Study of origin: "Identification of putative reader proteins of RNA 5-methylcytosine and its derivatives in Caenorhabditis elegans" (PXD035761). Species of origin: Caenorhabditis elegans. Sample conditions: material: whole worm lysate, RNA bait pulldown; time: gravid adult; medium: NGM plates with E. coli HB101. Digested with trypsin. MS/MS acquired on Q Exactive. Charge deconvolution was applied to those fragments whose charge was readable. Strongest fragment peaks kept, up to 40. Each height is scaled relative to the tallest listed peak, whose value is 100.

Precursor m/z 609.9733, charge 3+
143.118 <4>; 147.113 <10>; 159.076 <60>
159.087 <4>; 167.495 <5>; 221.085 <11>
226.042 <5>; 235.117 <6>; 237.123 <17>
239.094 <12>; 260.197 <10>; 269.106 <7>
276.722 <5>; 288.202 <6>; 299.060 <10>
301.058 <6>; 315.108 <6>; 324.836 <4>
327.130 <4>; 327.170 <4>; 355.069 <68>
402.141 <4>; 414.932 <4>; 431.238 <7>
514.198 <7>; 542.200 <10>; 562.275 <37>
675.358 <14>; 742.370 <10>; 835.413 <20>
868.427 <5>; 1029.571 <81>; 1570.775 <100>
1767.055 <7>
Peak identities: 147.113 [y1], 159.076 [b2], 235.117 [HP internal], 260.197 [y2], 269.106 [MH internal], 327.170 [b4-H2O], 742.370 [y13²⁺], 835.413 [y15²⁺], 1029.571 [y9], 1570.775 [y14]
Interpretation: SAVSGEMHPSWIASQLK (very likely)
Molecular formula: C80H126N22O25S; Precursor error: -0.2 ppm; Share of listed intensity explained: 54%; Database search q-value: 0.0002; From protein: Serum response factor-binding protein 1 (CELE_F18C12.3, G5EFM7); Position in protein: 507-523; Taxon: Caenorhabditis elegans; Observed mass: 1826.898 Da